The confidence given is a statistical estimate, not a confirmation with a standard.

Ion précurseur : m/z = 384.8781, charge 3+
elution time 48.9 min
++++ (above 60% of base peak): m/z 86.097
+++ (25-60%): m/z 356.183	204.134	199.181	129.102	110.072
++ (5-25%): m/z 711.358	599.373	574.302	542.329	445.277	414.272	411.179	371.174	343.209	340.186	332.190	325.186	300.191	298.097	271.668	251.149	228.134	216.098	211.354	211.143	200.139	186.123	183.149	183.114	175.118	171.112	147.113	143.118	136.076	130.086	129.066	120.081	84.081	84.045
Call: TNIIHC[Carbamidomethyl]PIGK [99%]
PTMs: carbamidomethylation on C6
Precursor error: +0.3 ppm
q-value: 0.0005
Neutral mass: 1151.612 Da
Residues the ladder does not order: T1-N2, P7-I8
Annotation: 86.097: imm. L/I, 356.183: y6++, 129.102: y1-H2O, 204.134: y2, 110.072: imm. H, 84.081: imm. K-NH3, 147.113: y1, 414.272: y4, 200.139: NI-CO internal, 298.097: HC[Carbamidomethyl] internal, 143.118: IG-CO internal, 574.302: y5, 130.086: y1-NH3, 216.098: b2, 711.358: y6, 300.191: y3-NH3, 183.149: PI-CO internal, 186.123: y2-H2O, 411.179: IHC[Carbamidomethyl] internal, 371.174: C[Carbamidomethyl]PI internal, 171.112: IG internal, 211.143: PI internal, 251.149: IH internal, 228.134: NI internal

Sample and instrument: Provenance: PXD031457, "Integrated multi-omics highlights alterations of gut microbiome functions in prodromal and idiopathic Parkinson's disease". Recorded for this sample: organism: human gut metagenome; material: feces; clinical group: idiopathic REM sleep behaviour disorder. The protease used was trypsin. Instrument | Q Exactive HF.